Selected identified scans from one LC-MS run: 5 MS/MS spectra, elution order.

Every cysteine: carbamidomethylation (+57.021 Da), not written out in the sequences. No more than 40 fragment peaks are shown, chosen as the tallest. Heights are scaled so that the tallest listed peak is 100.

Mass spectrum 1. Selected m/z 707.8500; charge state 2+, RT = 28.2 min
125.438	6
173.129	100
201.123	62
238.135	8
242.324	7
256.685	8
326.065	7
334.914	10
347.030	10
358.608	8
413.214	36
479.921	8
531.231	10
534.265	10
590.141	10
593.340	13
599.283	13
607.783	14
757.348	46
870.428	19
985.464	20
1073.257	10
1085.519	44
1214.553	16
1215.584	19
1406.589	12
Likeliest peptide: SLETNINTEHEK
Confidence: 0.90
Precursor error: +8.4 ppm
Marked peaks:
173.129 a2
201.123 b2
413.214 y3
534.265 y9-H2O^2+
607.783 y10^2+
757.348 y6
870.428 y7
1085.519 y9
1214.553 y10

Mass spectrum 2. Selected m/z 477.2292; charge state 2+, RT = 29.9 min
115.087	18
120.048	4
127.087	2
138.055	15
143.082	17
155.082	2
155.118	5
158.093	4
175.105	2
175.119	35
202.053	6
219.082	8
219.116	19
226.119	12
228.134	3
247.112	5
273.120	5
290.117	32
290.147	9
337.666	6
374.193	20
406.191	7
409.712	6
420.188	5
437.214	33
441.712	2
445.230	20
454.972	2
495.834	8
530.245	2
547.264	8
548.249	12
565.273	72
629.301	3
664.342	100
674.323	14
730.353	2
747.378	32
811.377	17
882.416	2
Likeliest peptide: AAM[+15.9949]VQFDR
Confidence: 0.99
Precursor error: +0.2 ppm
Marked peaks:
115.087 a2
143.082 b2
158.093 y1-NH3
175.119 y1
219.082 int. AM[+15.9949]
219.116 int. M[+15.9949]V-CO
226.119 b3-CH4SO
228.134 int. VQ
247.112 int. M[+15.9949]V
273.120 y2-NH3
290.117 b3
290.147 y2
374.193 y6-CH4SO^2+
406.191 y6^2+
409.712 y7-CH4SO^2+
420.188 y3-NH3
437.214 y3
441.712 y7^2+
445.230 parent-CH4SO^2+
547.264 y4-H2O
548.249 y4-NH3
565.273 y4
664.342 y5
747.378 y6-CH4SO
811.377 y6
882.416 y7

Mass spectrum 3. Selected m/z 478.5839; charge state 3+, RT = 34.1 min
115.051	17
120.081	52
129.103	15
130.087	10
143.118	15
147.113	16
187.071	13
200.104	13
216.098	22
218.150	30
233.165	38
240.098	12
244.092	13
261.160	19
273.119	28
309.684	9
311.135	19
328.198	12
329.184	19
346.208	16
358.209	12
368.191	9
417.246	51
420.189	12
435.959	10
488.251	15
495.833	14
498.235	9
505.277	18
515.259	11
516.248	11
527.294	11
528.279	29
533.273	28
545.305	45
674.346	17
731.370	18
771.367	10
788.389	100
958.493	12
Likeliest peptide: LFSQGIGGEQAQAK
Confidence: 0.99
Precursor error: -0.8 ppm
Marked peaks:
115.051 int. GG
120.081 immonium F
129.103 y1-H2O
130.087 y1-NH3
147.113 y1
187.071 int. GE
200.104 int. QA
216.098 int. SQ
218.150 y2
233.165 a2
244.092 int. GGE
261.160 b2
273.119 int. SQG
328.198 y3-H2O
329.184 y3-NH3
346.208 y3
417.246 y4
420.189 int. FSQG
505.277 a5
515.259 b5-H2O
516.248 b5-NH3
528.279 y5-NH3
533.273 b5
545.305 y5
674.346 y6
731.370 y7
771.367 y8-NH3
788.389 y8
958.493 y10

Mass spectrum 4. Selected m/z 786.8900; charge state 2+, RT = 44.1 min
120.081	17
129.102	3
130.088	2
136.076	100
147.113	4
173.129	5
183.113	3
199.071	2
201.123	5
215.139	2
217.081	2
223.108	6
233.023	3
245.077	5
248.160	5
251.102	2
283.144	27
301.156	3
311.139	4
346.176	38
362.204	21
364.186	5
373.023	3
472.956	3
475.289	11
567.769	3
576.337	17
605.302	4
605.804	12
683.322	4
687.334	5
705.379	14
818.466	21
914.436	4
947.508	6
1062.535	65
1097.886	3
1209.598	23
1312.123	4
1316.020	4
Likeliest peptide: LSYFN[+0.9840]ELETINTK
Confidence: 0.99
Precursor error: -4.1 ppm
Marked peaks:
120.081 immonium F
129.102 y1-H2O
130.088 y1-NH3
136.076 immonium Y
147.113 y1
173.129 a2
183.113 b2-H2O
201.123 b2
215.139 int. TI
217.081 int. N[+0.9840]E-CO
223.108 int. SY-CO
245.077 int. N[+0.9840]E
248.160 y2
251.102 int. SY
283.144 int. YF-CO
311.139 int. YF
346.176 b3-H2O
362.204 y3
364.186 b3
475.289 y4
576.337 y5
605.302 y10^2+
705.379 y6
818.466 y7
947.508 y8
1062.535 y9
1209.598 y10

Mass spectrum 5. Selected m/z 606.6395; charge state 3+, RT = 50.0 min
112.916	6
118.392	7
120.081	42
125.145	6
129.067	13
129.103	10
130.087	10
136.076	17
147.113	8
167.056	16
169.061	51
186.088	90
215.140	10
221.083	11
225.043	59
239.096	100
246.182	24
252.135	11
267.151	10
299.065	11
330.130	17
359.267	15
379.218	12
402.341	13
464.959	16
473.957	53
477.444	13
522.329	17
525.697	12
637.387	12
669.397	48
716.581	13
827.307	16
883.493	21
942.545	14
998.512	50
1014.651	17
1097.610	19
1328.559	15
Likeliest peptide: GQLTSSM[+15.9949]VDDVFYIVK
Confidence: 0.99
Precursor error: +2.7 ppm
Marked peaks:
120.081 immonium F
129.103 y1-H2O
130.087 y1-NH3
136.076 immonium Y
147.113 y1
169.061 b2-NH3
186.088 b2
215.140 int. LT
246.182 y2
330.130 int. VDD
359.267 y3
522.329 y4
669.397 y5
883.493 y7
998.512 y8

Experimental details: The analysed material came from Homo sapiens. Digested with trypsin. Precursor fragmentation: HCD.